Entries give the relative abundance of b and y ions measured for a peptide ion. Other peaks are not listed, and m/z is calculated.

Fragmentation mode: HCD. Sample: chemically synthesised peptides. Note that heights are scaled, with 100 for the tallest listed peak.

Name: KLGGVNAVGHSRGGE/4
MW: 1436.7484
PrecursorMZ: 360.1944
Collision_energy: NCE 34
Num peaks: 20
148.060 8 y_1
205.082 2 y_2
242.186 4 b_2
262.103 2 y_3
299.208 15 b_3
321.651 59 y_6^2
350.162 100 y_7^2
356.229 79 b_4
399.696 35 y_8^2
418.204 9 y_4
435.215 24 y_9^2
455.298 21 b_5
492.236 9 y_10^2
505.237 72 y_5
569.341 6 b_6
640.378 1 b_7
642.295 21 y_6
699.317 92 y_7
798.385 13 y_8
869.422 1 y_9

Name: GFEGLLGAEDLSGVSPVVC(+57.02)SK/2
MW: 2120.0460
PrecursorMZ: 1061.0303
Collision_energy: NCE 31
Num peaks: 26
147.113 6 y_1
205.097 9 b_2
234.145 18 y_2
334.140 12 b_3
391.161 20 b_4
394.175 76 y_3
493.244 56 y_4
504.245 24 b_5
617.329 18 b_6
674.351 5 b_7
689.365 100 y_6
745.388 10 b_8
776.397 83 y_7
874.430 9 b_9
875.466 14 y_8
932.487 44 y_9
989.457 11 b_10
1019.519 52 y_10
1102.542 4 b_11
1132.603 23 y_11
1247.630 31 y_12
1376.673 30 y_13
1432.695 4 b_15
1447.710 18 y_14
1504.731 76 y_15
1617.815 25 y_16

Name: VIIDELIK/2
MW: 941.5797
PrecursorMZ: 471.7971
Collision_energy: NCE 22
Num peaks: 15
147.113 2 y_1
213.160 37 b_2
260.197 1 y_2
326.244 1 b_3
365.721 2 y_6^2
373.281 1 y_3
422.263 3 y_7^2
441.271 1 b_4
502.324 2 y_4
570.313 1 b_5
617.350 10 y_5
683.397 1 b_6
730.435 100 y_6
796.482 1 b_7
843.519 9 y_7

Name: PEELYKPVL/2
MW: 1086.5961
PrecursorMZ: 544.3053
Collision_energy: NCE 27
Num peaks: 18
132.102 16 y_1
227.103 100 b_2
231.170 6 y_2
328.223 65 y_3
356.145 66 b_3
380.697 1 b_6^2
429.224 19 b_7^2
456.318 32 y_4
469.229 47 b_4
478.758 75 b_8^2
619.381 43 y_5
632.293 35 b_5
732.465 28 y_6
760.388 24 b_6
857.440 4 b_7
861.508 83 y_7
956.509 17 b_8
990.551 45 y_8

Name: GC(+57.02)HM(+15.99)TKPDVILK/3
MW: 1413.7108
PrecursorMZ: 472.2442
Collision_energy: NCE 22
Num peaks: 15
147.113 27 y_1
218.059 19 b_2
260.197 9 y_2
342.718 26 y_6^2
355.118 7 b_3
366.152 37 b_6^2
502.154 5 b_4
521.726 17 b_9^2
530.807 16 y_9^2
578.268 50 b_10^2
599.337 100 y_10^2
603.201 11 b_5
634.810 30 b_11^2
684.429 36 y_6
731.296 6 b_6

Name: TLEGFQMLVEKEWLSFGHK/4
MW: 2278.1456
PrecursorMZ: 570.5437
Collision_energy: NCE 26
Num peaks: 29
147.113 4 y_1
215.139 65 b_2
244.634 2 y_4^2
288.150 3 y_5^2
341.193 3 y_3
344.182 9 b_3
401.203 3 b_4
488.262 13 y_4
491.601 4 y_12^3
548.271 4 b_5
566.301 24 y_9^2
575.294 52 y_5
626.991 4 y_15^3
630.822 23 y_10^2
645.998 29 y_16^3
676.330 21 b_6
680.356 100 y_11^2
688.378 17 y_6
689.012 73 y_17^3
703.355 3 b_12^2
726.707 14 y_18^3
736.898 71 y_12^2
802.419 70 y_13^2
807.371 16 b_7
866.448 16 y_14^2
874.457 12 y_7
968.493 10 y_16^2
969.987 3 b_16^2
1003.500 4 y_8

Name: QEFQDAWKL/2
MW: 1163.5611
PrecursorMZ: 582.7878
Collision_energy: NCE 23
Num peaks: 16
132.102 33 y_1
258.108 38 b_2
260.197 100 y_2
380.703 9 y_6^2
405.177 20 b_3
446.276 35 y_3
454.237 29 y_7^2
517.241 15 b_8^2
517.313 38 y_4
632.340 72 y_5
648.262 14 b_5
719.299 13 b_6
760.399 36 y_6
905.379 31 b_7
907.467 88 y_7
1036.510 12 y_8

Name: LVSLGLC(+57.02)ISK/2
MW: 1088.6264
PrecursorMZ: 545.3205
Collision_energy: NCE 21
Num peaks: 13
147.113 3 y_1
213.160 56 b_2
234.145 4 y_2
300.192 10 b_3
413.276 3 b_4
439.244 9 y_8^2
488.778 3 y_9^2
507.260 5 y_4
620.344 4 y_5
677.365 27 y_6
790.449 9 y_7
877.481 100 y_8
976.550 4 y_9

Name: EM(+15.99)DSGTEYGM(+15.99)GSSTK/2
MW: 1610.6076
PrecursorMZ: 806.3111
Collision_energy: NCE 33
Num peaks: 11
147.113 21 y_1
277.085 48 b_2
335.193 34 y_3
479.246 68 y_5
683.303 100 y_7
846.366 95 y_8
975.409 50 y_9
1076.456 24 y_10
1133.478 42 y_11
1220.510 23 y_12
1335.537 60 y_13

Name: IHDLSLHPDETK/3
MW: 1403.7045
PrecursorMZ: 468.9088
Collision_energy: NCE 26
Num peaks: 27
147.113 11 y_1
248.160 58 y_2
251.150 69 b_2
295.145 27 y_5^2
363.674 15 y_6^2
366.177 14 b_3
377.203 8 y_3
408.722 33 b_7^2
420.217 3 y_7^2
463.733 15 y_8^2
479.261 5 b_4
492.230 6 y_4
514.762 8 b_9^2
520.275 16 y_9^2
566.293 26 b_5
577.788 97 y_10^2
579.283 34 b_10^2
589.283 100 y_5
629.807 6 b_11^2
646.318 39 y_11^2
679.377 18 b_6
726.342 10 y_6
816.436 5 b_7
839.426 2 y_7
926.458 5 y_8
1039.542 1 y_9
1154.569 1 y_10